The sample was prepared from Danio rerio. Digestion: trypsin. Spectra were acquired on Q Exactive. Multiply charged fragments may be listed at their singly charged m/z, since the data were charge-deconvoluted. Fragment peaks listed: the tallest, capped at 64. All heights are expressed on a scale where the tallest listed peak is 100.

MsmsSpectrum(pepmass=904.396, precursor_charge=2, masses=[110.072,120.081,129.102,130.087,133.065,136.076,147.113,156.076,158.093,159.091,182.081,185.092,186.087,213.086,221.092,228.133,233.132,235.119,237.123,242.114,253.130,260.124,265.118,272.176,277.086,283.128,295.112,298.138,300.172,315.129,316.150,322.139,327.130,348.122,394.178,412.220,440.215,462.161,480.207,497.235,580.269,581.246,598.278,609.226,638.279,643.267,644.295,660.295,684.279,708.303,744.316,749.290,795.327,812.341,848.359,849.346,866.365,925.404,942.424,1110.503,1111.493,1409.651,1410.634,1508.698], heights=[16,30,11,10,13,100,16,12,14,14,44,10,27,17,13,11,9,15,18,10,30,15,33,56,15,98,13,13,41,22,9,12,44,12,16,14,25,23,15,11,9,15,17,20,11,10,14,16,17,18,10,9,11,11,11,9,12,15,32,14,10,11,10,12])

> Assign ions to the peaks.
imm F 120.08 | imm Y 136.08 | a2 158.09 | y1 182.08 | int(PD-CO) 185.09 | b2 186.09 | int(PD) 213.09 | int(GY) 221.09 | int(NL) 228.13 | y2-H2O 265.12 | int(EM(ox)) 277.09 | y2 283.13 | int(M(ox)F) 295.11 | b3 315.13 | int(GYT) 322.14 | int(PDN) 327.13 | int(AEM(ox)) 348.12 | int(M(ox)FV) 394.18 | int(PDNL) 440.22 | b4 462.16 | int(PDNLG) 497.24 | y5-H2O 598.28 | b5 609.23 | int(PDNLGY) 660.30 | b6 708.30 | b7 795.33 | b8-H2O 848.36 | b8-NH3 849.35 | b8 866.37 | y8-NH3 925.40 | y8 942.42

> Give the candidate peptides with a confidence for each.
NAEM(ox)FVSAPDNLGYTY (0.99)

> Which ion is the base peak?
For m/z 136.076, the assignment is imm Y: the immonium ion of tyrosine.